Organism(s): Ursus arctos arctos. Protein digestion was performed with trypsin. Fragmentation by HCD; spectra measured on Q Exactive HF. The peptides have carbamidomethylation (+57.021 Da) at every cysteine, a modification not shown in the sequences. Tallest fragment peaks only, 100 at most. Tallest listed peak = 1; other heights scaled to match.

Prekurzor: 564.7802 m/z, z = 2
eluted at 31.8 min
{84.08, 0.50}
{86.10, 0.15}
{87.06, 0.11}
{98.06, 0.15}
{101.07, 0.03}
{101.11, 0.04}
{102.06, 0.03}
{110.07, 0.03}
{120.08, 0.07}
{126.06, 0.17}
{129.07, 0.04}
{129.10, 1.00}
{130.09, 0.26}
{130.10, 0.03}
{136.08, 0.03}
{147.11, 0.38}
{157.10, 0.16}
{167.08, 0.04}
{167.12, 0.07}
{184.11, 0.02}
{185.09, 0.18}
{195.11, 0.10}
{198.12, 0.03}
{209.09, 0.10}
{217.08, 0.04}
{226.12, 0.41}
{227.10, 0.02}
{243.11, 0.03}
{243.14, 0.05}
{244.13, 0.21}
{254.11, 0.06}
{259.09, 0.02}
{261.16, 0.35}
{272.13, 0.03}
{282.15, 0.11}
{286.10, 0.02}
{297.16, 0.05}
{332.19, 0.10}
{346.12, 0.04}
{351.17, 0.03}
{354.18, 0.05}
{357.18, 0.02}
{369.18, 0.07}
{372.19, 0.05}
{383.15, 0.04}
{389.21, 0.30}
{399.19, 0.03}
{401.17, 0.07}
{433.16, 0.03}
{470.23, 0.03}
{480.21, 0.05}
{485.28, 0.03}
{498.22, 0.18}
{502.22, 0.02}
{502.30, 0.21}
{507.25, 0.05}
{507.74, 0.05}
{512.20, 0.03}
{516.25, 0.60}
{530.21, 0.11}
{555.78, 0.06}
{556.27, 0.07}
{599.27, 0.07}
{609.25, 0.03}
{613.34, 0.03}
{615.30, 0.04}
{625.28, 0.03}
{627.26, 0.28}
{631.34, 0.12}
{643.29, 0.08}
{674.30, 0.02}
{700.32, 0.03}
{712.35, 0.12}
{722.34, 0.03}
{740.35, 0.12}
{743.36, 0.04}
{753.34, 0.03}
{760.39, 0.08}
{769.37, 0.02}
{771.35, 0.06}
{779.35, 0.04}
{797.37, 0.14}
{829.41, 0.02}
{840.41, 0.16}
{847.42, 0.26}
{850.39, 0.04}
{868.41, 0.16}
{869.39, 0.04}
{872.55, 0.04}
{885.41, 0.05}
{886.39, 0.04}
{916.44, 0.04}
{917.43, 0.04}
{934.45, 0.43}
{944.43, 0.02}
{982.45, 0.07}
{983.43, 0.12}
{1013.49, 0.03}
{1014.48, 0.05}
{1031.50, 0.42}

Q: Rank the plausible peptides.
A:
* PPSSEELGANK | firm

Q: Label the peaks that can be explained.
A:
ion	m/z
y1-H2O	129.10
y10(2+)	516.25
imm. K-NH3	84.08
y9	934.45
y10	1031.50
y1	147.11
y2	261.16
y4	389.21
b6	627.26
y8	847.42
y1-NH3	130.09
y2-NH3	244.13
y5	502.30
b5	498.22
int PS	185.09
b9	868.41
a9	840.41
int PS-CO	157.10
imm. L/I	86.10
b8	797.37
b7	740.35
y6	631.34
a7	712.35
imm. N	87.06
b3	282.15
int PSSEE	530.21
b2	195.11
y3	332.19
y7	760.39
int PSSEEL	643.29
a2	167.12
a6	599.27
b4	369.18
int PSSE	401.17
precursor-NH3(2+)	556.27
b10	982.45
precursor-H2O(2+)	555.78
int PSS-H2O	254.11
b5-H2O	480.21
y10-H2O(2+)	507.25
y10-NH3(2+)	507.74
y2-H2O	243.14
y10-NH3	1014.48
y4-NH3	372.19
y7-NH3	743.36
int SEE	346.12
y9-H2O	916.44
b9-H2O	850.39
int SE	217.08
y9-NH3	917.43
int GA	129.07
imm. K	101.11
b8-H2O	779.35
int PS-H2O	167.08
b6-H2O	609.25
b4-H2O	351.17
int SSEE	433.16
a5	470.23
y10-H2O	1013.49
int PSS	272.13
y1-H2O isotope	130.10
int GA-CO	101.07
b7-H2O	722.34
int GAN	243.11
imm. E	102.06
y8-H2O	829.41
a8	769.37
int EE	259.09

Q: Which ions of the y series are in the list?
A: y1, y2, y3, y4, y5, y6, y7, y8, y9 and y10.

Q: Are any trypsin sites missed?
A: The peptide contains none.

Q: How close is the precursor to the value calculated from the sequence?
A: The calculated value is m/z 564.7802, and the resulting error is 0.0 ppm.

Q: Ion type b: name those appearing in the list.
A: b2, b3, b4, b5, b6, b7, b8, b9 and b10.